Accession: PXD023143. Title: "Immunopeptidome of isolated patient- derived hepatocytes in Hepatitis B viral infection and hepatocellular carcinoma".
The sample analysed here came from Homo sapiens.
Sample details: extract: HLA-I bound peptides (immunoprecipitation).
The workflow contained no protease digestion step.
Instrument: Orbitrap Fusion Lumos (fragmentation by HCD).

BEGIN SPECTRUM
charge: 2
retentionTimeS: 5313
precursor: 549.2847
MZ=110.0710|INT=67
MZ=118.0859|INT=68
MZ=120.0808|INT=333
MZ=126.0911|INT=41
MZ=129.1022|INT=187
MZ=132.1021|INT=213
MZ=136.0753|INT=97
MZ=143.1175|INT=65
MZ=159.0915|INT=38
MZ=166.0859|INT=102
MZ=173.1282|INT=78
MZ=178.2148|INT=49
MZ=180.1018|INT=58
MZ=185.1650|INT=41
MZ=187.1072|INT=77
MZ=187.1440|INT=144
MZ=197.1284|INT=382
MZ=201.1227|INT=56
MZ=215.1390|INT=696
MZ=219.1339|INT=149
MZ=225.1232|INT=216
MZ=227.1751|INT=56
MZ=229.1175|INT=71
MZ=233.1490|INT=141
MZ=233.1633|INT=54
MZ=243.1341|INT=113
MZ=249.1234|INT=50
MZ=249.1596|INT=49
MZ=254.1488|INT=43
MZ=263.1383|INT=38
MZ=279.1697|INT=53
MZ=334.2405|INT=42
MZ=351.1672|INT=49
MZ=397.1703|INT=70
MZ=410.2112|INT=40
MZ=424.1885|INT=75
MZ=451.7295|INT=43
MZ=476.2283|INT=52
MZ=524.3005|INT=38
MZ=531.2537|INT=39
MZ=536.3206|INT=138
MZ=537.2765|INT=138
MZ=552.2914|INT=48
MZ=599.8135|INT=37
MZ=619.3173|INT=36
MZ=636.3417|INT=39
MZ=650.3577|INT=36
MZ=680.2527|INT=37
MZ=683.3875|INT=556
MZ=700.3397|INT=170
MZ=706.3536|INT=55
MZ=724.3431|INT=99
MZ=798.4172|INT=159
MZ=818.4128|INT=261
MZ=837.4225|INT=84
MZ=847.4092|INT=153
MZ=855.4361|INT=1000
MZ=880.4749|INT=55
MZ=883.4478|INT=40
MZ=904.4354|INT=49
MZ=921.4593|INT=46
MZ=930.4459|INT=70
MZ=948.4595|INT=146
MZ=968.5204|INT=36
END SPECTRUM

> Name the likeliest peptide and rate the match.
ELGDFRFTL
Assignment confidence: 99%

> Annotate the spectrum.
[(120.0808, "Imm-F"), (132.1021, "y1"), (215.1390, "a2"), (225.1232, "b2-H2O"), (233.1490, "y2"), (243.1341, "b2"), (249.1234, "int. FT"), (351.1672, "b6-NH3^2"), (397.1703, "b4-H2O"), (476.2283, "int. GDFR"), (536.3206, "y4"), (552.2914, "int. FRFT"), (683.3875, "y5"), (700.3397, "b6-H2O"), (798.4172, "y6"), (837.4225, "y7-H2O"), (847.4092, "b7-H2O"), (855.4361, "y7"), (948.4595, "b8-H2O"), (968.5204, "y8")]

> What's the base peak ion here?
Ion y7 is the peak at m/z 855.4361: the last 7 residues (GDFRFTL), charge 1+.

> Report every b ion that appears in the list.
b2.